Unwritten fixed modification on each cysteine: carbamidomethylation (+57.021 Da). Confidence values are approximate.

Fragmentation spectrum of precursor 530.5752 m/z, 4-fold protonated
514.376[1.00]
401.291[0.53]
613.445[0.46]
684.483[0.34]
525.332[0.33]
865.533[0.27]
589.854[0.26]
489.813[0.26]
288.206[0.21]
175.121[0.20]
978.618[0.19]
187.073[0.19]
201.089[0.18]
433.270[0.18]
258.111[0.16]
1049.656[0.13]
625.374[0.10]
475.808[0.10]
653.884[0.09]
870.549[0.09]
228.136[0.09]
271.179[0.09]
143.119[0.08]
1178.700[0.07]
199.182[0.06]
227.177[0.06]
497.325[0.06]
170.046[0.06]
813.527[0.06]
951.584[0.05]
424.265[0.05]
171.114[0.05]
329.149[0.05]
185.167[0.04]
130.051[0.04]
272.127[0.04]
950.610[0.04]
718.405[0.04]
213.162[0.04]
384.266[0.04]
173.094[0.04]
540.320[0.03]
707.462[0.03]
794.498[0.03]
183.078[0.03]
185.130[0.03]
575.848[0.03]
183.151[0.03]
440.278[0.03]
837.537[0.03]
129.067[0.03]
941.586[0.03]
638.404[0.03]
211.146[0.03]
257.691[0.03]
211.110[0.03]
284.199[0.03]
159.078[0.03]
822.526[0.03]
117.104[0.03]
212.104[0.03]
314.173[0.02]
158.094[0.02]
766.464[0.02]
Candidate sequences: {"VQLRPLSALAEAGEAVLLLR": "99%"}
Formula: C95H167N27O27 | Error: +9.1 ppm | Bonds covered: 16 of 19 | Source protein: Uncharacterized protein KIAA2013 (KIAA2013, Q8IYS2) | Precursor neutral mass: 2118.272 Da
Interpreted peaks:
- 129.067: internal AG
- 143.119: internal AV-CO
- 158.094: y1-NH3
- 159.078: internal SA
- 171.114: internal AV
- 173.094: internal AE-CO
- 175.121: y1
- 183.078: internal AE-H2O
- 183.151: internal PL-CO
- 185.130: internal AL
- 185.167: internal VL-CO
- 187.073: internal GE
- 199.182: internal LL-CO
- 201.089: internal AE
- 211.110: b2-NH3
- 211.146: internal PL
- 213.162: internal VL
- 227.177: internal LL
- 228.136: b2
- 257.691: y4²⁺
- 258.111: internal EAG
- 271.179: y2-NH3
- 272.127: internal AEA
- 284.199: internal AVL
- 288.206: y2
- 314.173: internal LAE
- 329.149: internal AEAG
- 384.266: y3-NH3
- 401.291: y3
- 424.265: b8-H2O²⁺
- 433.270: b8²⁺
- 489.813: b9²⁺
- 497.325: b4
- 514.376: y4
- 525.332: b10²⁺
- 589.854: b11²⁺
- 613.445: y5
- 625.374: b12²⁺
- 653.884: b13²⁺
- 684.483: y6
- 707.462: b6
- 718.405: b14²⁺
- 794.498: b7
- 813.527: y7
- 837.537: a8
- 865.533: b8
- 870.549: y8
- 941.586: y9
- 978.618: b9
- 1049.656: b10
- 1178.700: b11

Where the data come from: This sample is of Homo sapiens origin. Fragmentation was carried out by HCD.